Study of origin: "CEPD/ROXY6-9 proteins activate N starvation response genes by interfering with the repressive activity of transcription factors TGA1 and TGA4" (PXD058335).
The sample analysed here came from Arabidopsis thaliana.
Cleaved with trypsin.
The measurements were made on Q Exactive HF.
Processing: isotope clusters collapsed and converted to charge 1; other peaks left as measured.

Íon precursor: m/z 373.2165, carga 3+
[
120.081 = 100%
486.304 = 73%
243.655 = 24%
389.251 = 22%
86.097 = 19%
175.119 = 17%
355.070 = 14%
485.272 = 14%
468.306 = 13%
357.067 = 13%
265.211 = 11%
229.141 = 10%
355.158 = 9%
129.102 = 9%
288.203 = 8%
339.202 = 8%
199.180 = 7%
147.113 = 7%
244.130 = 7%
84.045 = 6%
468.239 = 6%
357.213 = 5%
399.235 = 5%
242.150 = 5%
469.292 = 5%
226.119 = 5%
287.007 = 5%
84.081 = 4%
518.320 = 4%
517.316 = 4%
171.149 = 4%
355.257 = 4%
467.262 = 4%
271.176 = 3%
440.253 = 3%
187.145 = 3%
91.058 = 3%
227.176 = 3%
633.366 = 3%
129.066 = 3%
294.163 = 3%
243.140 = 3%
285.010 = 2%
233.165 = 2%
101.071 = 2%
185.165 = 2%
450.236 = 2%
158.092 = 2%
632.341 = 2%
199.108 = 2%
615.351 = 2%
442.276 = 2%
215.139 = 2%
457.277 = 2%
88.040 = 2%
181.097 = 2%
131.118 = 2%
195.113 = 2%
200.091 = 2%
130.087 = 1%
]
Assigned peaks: {"y1": 175.119, "y2": 288.203, "y3": 389.251, "y4": 486.304, "y4²⁺": 243.655, "y5": 633.366, "b2": 244.130, "b3": 357.213, "b4": 485.272, "b4²⁺": 243.140, "b5": 632.341, "y1-NH3": 158.092, "y2-NH3": 271.176, "b2-H2O": 226.119, "b3-H2O": 339.202, "b4-H2O": 467.262, "a1": 88.040, "a4": 457.277, "int(PT-H2O)": 181.097, "int(TL-CO)": 187.145, "int(PT)": 199.108, "int(TL)": 215.139, "int(LQ)": 242.150, "int(KLQF)": 517.316, "imm Q-NH3": 84.045, "imm K-NH3": 84.081, "imm L/I": 86.097, "imm Q": 101.071, "imm F": 120.081}
Sequence: DKLQFPTLR (confident)
Mods: none
Monoisotopic mass: 1116.6291 Da
Matched intensity: 69%
Backbone bonds with an ion: 7 of 8
Observed mass: 1116.628 Da
Order not shown by the fragments: D1-K2